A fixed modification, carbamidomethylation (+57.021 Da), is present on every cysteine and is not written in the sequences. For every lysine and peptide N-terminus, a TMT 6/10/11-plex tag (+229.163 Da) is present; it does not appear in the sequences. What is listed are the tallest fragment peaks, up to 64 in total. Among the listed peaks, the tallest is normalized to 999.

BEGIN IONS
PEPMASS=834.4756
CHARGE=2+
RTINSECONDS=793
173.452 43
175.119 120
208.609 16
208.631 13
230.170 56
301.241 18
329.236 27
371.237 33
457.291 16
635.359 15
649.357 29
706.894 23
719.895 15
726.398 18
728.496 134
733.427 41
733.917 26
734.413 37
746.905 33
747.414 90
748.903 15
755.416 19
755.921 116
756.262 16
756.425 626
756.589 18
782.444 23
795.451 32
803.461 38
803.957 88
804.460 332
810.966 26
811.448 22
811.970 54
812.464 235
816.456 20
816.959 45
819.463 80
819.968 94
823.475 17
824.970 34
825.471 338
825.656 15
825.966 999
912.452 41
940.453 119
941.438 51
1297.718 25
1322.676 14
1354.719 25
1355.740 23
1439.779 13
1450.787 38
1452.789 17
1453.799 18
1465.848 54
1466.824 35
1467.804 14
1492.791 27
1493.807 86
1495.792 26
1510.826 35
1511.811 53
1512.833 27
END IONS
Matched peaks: y1 +R (175.119), y3 +PV (371.237), y4 +K (728.496), b1 +V (329.236), b2 +Q (457.291), b7 (940.453), b8 +K (1297.718), b8++ (649.357), b10 +PV (1493.807), b10++ (747.414), y10-NH3 (1322.676), a1 (301.241), a7 (912.452), precursor-H2O++ (825.471), precursor-NH3++ (825.966), whole tag (230.170)
What it could be:
* VQTSSGEKPVR, carrying a sodium ion in place of a proton (+21.982 Da) at an undetermined site (confidence 0.90)
Measured neutral mass: 1666.937 Da

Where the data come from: The sample is from Arabidopsis thaliana. Liquid nitrogen grinding, urea lysis, TCA precipitation, trypsin digestion, TMT 6-plex labelling, high pH RP-HPLC into 18 fractions, nanoLC-MS/MS on Q Exactive with EASY-nLC 1000. Peptides were produced with trypsin as the protease. The spectra come from Q Exactive, and fragmentation was by HCD.